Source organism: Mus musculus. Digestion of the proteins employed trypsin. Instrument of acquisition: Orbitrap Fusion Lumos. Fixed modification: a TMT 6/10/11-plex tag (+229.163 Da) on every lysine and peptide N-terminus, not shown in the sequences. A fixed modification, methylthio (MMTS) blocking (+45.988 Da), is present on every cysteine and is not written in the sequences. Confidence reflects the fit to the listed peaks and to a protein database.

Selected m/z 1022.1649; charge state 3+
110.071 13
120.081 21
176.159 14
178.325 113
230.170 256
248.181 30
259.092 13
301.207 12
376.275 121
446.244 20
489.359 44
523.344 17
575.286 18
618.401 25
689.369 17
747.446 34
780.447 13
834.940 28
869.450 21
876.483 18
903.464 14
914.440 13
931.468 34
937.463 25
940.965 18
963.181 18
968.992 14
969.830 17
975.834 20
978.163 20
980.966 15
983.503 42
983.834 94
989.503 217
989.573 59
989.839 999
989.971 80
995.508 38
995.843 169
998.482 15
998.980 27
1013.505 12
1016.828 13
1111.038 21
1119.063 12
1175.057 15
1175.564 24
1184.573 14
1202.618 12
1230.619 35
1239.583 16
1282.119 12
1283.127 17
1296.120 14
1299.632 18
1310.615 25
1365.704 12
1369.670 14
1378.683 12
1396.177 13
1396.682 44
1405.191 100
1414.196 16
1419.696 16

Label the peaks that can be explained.
y1 +K at 376.275 | y2 +L at 489.359 | y3 +E at 618.401 | y4 +E at 747.446 | y5 +E at 876.483 | y6 +L at 989.573 | y9 +CGD at 1310.615 | b2 +SE at 446.244 | b3 +E at 575.286 | b6 +RAE at 931.468 | b9 +VAE at 1230.619 | y13-98^2 at 968.992 | b6-17 at 914.440 | b7-17 at 1013.505 | b10-98 at 1299.632 | b17-98^2 at 1175.057 | b18-98^2 at 1239.583 | b19-98^2 at 1296.120 | a9 at 1202.618 | parent-98^3 at 989.503 | cleaved tag at 230.170 | b17-98^2 13C at 1175.564

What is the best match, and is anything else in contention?
SEERAEVAES(ph)KCGDLEEELK - 99%

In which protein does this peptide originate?
Tropomyosin beta chain (Tpm2, P58774), residues 179 to 198.

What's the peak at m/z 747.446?
The ion y4 accounts for m/z 747.446: the last 4 residues (EELK), charge 1+.

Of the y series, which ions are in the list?
y1, y2, y3, y4, y5, y6 and y9.